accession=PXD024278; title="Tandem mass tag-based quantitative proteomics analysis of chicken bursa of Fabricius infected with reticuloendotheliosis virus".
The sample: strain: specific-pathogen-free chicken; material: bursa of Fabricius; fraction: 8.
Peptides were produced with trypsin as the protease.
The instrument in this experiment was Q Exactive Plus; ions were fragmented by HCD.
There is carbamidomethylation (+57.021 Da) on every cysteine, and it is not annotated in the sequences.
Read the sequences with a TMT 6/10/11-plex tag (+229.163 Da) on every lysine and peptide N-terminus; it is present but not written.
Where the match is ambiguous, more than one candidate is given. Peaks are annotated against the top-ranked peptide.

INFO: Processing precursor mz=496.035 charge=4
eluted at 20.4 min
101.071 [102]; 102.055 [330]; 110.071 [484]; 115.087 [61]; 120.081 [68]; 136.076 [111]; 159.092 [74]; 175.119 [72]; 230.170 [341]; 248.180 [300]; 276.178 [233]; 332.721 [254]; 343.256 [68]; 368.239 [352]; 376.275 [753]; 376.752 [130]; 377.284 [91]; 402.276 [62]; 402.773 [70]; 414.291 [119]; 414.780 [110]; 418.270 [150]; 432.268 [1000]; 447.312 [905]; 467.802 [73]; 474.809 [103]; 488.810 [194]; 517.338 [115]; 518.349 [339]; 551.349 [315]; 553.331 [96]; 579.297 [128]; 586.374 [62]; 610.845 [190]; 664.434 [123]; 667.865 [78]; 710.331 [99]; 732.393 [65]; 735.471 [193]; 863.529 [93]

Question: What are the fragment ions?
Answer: y1 +K at 376.275, y2 +A at 447.312, y3 +A at 518.349, b1 +I at 343.256, b2 +A at 414.291, b3 +H at 551.349, b3++ at 276.178, b4 +L at 664.434, b4++ at 332.721, b5 +A at 735.471, b5++ at 368.239, b6 +Q at 863.529, b6++ at 432.268, b7++ +I at 488.810, b8++ +E at 553.331, b9++ +D at 610.845, b10++ +N at 667.865, b11++ +E at 732.393, Q immonium at 101.071, E immonium at 102.055, H immonium at 110.071, whole tag at 230.170

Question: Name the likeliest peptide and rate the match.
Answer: IAHLAQIEDNEAAK
Certainty: 0.99
Close rivals: nothing close

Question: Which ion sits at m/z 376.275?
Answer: The peak at m/z 376.275 is the ion y1, which here means the last residue (K), charge 1+.

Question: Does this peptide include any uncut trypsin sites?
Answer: No, none.